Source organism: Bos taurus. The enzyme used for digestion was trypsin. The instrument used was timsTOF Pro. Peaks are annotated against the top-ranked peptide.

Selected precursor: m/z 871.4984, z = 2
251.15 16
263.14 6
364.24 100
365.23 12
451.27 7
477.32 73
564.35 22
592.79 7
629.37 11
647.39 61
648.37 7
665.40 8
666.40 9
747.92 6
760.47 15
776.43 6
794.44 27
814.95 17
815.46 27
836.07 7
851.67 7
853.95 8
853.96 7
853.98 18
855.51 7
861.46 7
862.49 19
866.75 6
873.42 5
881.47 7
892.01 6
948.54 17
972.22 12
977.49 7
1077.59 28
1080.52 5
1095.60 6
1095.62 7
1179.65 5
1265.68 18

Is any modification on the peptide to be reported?
Yes, it carries deamidation on Q7.

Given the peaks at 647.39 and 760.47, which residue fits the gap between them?
The separation is 113.08, consistent with leucine or isoleucine (L/I) at residue mass 113.08.

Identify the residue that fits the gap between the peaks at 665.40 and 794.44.
The spacing comes out at 129.04. That corresponds to glutamine (Q) with deamidation, residue mass 129.04.

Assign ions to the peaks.
251.15 -> b_2, 263.14 -> int YV, 364.24 -> b_3, 477.32 -> b_4, 564.35 -> b_5, 647.39 -> y_5, 665.40 -> b_6, 760.47 -> y_6, 776.43 -> b_7-H2O, 794.44 -> b_7, 814.95 -> y_14^2, 862.49 -> precursor-H2O^2, 881.47 -> b_8, 948.54 -> y_8, 1077.59 -> y_9, 1095.60 -> b_10, 1265.68 -> y_11

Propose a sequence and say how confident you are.
IHLISTQ(deam)STIPYVLR
Match confidence: 99%

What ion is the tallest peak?
At m/z 364.24: b_3, corresponding to the first 3 residues (IHL), charge 1+.

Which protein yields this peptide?
Fibrinogen gamma chain (FGG, F1MGU7), residues 257 to 271.